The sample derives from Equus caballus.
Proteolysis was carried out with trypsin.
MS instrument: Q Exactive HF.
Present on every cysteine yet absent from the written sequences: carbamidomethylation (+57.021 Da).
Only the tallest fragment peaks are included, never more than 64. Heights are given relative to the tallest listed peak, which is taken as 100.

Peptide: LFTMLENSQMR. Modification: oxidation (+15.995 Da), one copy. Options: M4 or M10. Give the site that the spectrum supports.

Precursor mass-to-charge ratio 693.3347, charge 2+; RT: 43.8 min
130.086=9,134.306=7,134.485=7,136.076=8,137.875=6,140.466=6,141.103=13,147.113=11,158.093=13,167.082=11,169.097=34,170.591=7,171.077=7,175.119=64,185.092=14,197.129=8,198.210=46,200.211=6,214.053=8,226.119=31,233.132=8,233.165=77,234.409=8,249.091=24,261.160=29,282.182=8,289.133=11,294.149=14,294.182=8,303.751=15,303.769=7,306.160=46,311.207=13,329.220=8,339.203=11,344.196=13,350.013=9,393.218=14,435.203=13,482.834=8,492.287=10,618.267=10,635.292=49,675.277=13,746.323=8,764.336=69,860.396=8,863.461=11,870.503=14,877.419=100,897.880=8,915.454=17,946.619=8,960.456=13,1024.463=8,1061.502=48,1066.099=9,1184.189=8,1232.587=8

ion(s): y5 at 635.292, y6 at 764.336 and y7 at 877.419 | fits: M4 | does not fit: M10. The answer is M4, corresponding to LFTM(+15.99)LENSQMR.

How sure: 0.99
Peak labels: 175.119 [y1], 306.160 [y2], 635.292 [y5], 764.336 [y6], 877.419 [y7], 1024.463 [y8], 261.160 [b2], 158.093 [y1-NH3], 289.133 [y2-NH3], 618.267 [y5-NH3], 746.323 [y6-H2O], 860.396 [y7-NH3], 960.456 [y8-CH4SO], 1061.502 [y9-CH4SO], 344.196 [b3-H2O], 233.165 [a2], 249.091 [internal TM(+15.99)]